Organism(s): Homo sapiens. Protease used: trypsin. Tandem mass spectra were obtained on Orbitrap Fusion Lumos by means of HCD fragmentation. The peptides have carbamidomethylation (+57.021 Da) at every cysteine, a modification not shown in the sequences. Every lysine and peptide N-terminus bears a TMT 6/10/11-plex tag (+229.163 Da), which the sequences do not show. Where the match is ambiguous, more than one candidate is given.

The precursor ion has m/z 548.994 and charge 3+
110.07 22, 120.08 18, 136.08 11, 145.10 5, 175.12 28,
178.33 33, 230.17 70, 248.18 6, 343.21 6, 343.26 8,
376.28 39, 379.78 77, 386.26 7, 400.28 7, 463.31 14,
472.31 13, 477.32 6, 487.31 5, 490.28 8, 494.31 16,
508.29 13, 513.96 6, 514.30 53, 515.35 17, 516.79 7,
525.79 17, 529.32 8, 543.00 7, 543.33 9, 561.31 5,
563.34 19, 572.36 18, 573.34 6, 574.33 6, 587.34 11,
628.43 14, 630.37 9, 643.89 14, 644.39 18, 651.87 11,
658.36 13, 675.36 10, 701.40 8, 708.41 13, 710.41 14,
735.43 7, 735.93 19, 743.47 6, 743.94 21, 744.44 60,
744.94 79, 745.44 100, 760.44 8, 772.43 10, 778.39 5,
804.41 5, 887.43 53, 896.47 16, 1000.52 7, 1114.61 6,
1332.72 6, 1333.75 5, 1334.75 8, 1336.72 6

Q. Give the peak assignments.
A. 175.12 (y1); 230.17 (whole tag); 343.26 (b1); 379.78 (y4^2); 472.31 (b2); 494.31 (y6^2); 515.35 (y2-17); 529.32 (b3); 543.00 (p-18^3); 543.33 (p-17^3); 587.34 (y8^2); 628.43 (y3-17); 630.37 (a4); 651.87 (y9^2); 658.36 (b4); 735.93 (b9^2); 887.43 (b6); 1000.52 (b7)

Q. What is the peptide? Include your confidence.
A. LEGENDLLKR
Reliability: 0.99

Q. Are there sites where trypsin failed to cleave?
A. The peptide has 1, after K9.

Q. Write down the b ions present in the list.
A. b1, b2, b3, b4, b6, b7 and b9.